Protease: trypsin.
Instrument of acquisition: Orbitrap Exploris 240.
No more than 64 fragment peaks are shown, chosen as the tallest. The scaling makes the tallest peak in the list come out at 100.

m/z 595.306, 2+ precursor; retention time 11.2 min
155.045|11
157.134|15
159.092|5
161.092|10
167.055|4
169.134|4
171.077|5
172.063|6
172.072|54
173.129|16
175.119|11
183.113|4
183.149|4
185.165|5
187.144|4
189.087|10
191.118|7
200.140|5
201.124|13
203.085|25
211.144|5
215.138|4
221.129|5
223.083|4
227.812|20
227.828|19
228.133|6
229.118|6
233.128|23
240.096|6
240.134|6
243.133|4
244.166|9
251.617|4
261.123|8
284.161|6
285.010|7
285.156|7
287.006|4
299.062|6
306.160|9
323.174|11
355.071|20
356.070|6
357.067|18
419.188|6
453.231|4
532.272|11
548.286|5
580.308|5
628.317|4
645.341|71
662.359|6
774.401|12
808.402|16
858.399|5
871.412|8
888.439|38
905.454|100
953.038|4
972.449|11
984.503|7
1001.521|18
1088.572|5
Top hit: GNLPYPLEMR
Chance of being right: 99%
Also possible: -
Molecular formula: C53H84N14O15S
Theoretical neutral mass: 1188.5961 Da
Share of listed intensity explained: 49%
Backbone bonds with an ion: 7 of 9
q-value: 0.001
Order not shown by the fragments: G1-N2, L7-E8
Explained peaks: 155.045 b2-NH3; 172.072 b2; 175.119 y1; 183.149 internal-LP-CO; 200.140 internal-NL-CO; 211.144 internal-LP; 215.138 internal-LE-CO; 228.133 internal-NL; 233.128 internal-PY-CO; 243.133 internal-LE; 261.123 internal-PY; 285.156 b3; 306.160 y2; 323.174 y5²⁺; 453.231 y7²⁺; 548.286 y4; 628.317 y5-NH3; 645.341 y5; 808.402 y6; 905.454 y7; 1001.521 y8-NH3